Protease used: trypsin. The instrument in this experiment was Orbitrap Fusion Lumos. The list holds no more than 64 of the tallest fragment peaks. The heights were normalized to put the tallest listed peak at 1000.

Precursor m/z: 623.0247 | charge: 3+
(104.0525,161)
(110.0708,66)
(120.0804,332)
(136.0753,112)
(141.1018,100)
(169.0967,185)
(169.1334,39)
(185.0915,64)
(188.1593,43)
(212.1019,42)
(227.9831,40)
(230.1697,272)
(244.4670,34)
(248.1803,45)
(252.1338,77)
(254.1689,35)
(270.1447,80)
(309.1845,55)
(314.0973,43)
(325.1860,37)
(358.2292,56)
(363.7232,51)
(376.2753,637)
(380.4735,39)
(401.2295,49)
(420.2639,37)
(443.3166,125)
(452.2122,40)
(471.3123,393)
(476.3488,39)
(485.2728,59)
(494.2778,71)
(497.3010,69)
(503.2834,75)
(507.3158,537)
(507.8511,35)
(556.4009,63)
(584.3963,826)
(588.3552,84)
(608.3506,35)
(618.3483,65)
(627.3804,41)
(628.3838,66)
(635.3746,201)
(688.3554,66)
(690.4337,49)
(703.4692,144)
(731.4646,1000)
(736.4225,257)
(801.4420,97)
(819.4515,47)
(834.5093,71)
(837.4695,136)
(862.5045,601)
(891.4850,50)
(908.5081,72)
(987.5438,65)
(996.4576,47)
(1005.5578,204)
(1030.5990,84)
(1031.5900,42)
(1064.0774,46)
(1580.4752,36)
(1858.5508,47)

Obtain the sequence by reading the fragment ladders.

Converting the precursor at m/z 623.0247 (3+) to neutral mass gives 1866.052 Da.

y ions in order from the C-terminus, measured from water plus a proton (19.018):
y1 376.2753: +357.2575 = K(+229.16)
y2 507.3158: +131.0405 = M
y3 635.3746: +128.0588 = Q
y4 736.4225: +101.0479 = T
y5 837.4695: +101.0470 = T
y6 908.5081: +71.0386 = A
y7 1005.5578: +97.0497 = P
Final y -> MH+: 861.50 = a stretch of undetermined residues

The b ions, taken from the N-terminus, build up from a proton (1.007):
b(n) 358.2292: +357.2219 = a gap that may be Q, or A + G, after taking off the terminal +229.16 (this step gives no order)
b(n) 471.3123: +113.0831 = L/I
b(n) 584.3963: +113.0840 = L/I
b(n) 731.4646: +147.0683 = F
b(n) 862.5045: +131.0399 = M
b(n) 1030.5990: +168.0945 = a gap that may be A + P (this step gives no order)

Together the steps give (357.2219 Da)LLFMPATTQMK(tmt), with each open stretch written as its mass. Leu and Ile weigh the same, so both are written L.

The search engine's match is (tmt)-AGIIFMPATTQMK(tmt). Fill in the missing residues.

The gap of 357.2219 is (tmt)-AG, calculated 357.222.
Peptide mass: 1866.051 Da (calculated).

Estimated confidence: 99%
Fragment annotation:
- 731.4646: b5
- 584.3963: b4
- 376.2753: y1
- 862.5045: b6
- 507.3158: y2
- 471.3123: b3
- 120.0804: imm(F)
- 230.1697: tag ion
- 736.4225: y4
- 1005.5578: y7
- 635.3746: y3
- 169.0967: internal PA
- 104.0525: imm(M)
- 703.4692: a5
- 837.4695: y5
- 443.3166: a3
- 141.1018: internal PA-CO
- 1030.5990: b8
- 270.1447: internal PAT
- 252.1338: internal PAT-H2O
- 503.2834: y7(2+)
- 908.5081: y6
- 494.2778: y7-H2O(2+)
- 834.5093: a6
- 618.3483: y3-NH3
- 987.5438: y7-H2O
- 556.4009: a4
- 358.2292: b2
- 891.4850: y6-NH3
- 819.4515: y5-H2O